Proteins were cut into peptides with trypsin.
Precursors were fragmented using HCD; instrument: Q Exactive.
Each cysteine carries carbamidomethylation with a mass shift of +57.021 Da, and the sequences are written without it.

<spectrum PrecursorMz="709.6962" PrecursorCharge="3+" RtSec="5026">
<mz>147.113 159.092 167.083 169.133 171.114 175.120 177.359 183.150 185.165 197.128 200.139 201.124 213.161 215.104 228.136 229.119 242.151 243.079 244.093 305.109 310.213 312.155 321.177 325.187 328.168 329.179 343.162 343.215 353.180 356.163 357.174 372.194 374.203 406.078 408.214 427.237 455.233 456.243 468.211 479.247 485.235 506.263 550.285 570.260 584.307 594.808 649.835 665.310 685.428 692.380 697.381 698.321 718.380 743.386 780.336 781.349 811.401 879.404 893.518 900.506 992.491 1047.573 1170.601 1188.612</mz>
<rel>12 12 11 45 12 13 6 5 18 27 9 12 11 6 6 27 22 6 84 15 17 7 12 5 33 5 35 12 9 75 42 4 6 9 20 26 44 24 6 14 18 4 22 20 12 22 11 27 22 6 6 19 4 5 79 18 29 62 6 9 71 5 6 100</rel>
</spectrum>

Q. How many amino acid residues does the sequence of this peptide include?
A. Number of residues: 20.

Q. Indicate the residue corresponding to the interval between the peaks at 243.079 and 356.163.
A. Observed difference: 113.084. Matching residue: leucine or isoleucine (L/I). Residue mass: 113.084.

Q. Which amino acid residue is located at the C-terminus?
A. K (lysine).

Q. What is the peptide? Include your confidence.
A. [Gln->pyro-Glu]-QMIVDQLQPVLVDDAASSSK [very high]

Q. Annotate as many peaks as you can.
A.
- 147.113: y1
- 169.133: int(PV-CO)
- 185.165: int(IV-CO)
- 197.128: int(PV)
- 213.161: int(IV)
- 215.104: int(VD)
- 242.151: int(QL)
- 243.079: b2
- 244.093: int(DQ)
- 310.213: int(PVL)
- 321.177: y3
- 325.187: int(QPV)
- 328.168: a3
- 343.162: int(VDQ)
- 356.163: b3
- 408.214: y4
- 427.237: a4
- 455.233: b4
- 456.243: int(IVDQ)
- 479.247: y5
- 485.235: int(DQLQ)
- 550.285: y6
- 570.260: b5
- 594.808: y12++
- 649.835: y13-H2O++
- 665.310: y7
- 698.321: b6
- 780.336: y8
- 811.401: b7
- 879.404: y9
- 992.491: y10
- 1170.601: y12-H2O
- 1188.612: y12

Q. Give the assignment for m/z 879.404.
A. That peak, m/z 879.404, is y9: the last 9 residues (VDDAASSSK), charge 1+.

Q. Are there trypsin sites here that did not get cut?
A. No, none.

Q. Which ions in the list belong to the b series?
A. b2, b3, b4, b5, b6 and b7.